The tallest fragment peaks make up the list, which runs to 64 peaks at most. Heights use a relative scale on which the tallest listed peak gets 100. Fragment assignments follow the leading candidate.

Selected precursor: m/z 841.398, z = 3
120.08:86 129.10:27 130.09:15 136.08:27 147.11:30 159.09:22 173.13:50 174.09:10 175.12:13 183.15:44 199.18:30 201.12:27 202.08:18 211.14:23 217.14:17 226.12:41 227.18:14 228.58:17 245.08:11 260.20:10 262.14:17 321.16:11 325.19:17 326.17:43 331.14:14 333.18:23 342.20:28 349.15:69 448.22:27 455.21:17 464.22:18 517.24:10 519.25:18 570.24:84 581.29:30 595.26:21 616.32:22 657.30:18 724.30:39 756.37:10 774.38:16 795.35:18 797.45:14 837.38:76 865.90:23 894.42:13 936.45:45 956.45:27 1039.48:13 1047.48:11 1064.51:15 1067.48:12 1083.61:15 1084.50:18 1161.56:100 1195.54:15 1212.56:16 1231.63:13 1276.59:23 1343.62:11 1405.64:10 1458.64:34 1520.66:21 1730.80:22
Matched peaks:
* 147.11 = y1
* 262.14 = y2
* 333.18 = y3
* 464.22 = y4
* 595.26 = y5
* 724.30 = y6
* 837.38 = y7
* 936.45 = y8
* 1064.51 = y9
* 1161.56 = y10
* 581.29 = y10²⁺
* 1276.59 = y11
* 1405.64 = y12
* 1520.66 = y13
* 1730.80 = y15
* 865.90 = y15²⁺
* 202.08 = b2
* 349.15 = b3
* 448.22 = b4
* 519.25 = b5
* 129.10 = y1-H2O
* 130.09 = y1-NH3
* 1047.48 = y9-NH3
* 331.14 = b3-H2O
* 774.38 = b8-H2O
* 1343.62 = b13-H2O
* 174.09 = a2
* 321.16 = a3
* 183.15 = int. PL-CO
* 211.14 = int. PL
* 226.12 = int. PQ
* 245.08 = int. DE
* 325.19 = int. PQV
* 326.17 = int. PLD
* 342.20 = int. VIE
* 455.21 = int. PLDE
* 570.24 = int. PLDED
* 120.08 = immonium F
Candidate sequences:
1. NSFVASSVPLDEDPQVIEMMADK 0.99
Formula: C108H172N26O39S2
Calculated monoisotopic mass: 2521.1716 Da
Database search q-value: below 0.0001
Protein match: Kinesin-like protein KIF14 (KIF14, Q15058)
Residues: 172-194
Species: Homo sapiens
Neutral mass: 2521.172 Da

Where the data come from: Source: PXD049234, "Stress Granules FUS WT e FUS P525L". Species sampled: Homo sapiens. Recorded for this sample: material: stress granule immunoprecipitate; genotype: FUS P525L; treatment: anti-GFP pull-down (GFP-G3BP1); stress: sodium arsenite 0.5 mM. The sample was digested using trypsin. Tandem mass spectra were obtained on Orbitrap Exploris 480 by means of HCD fragmentation.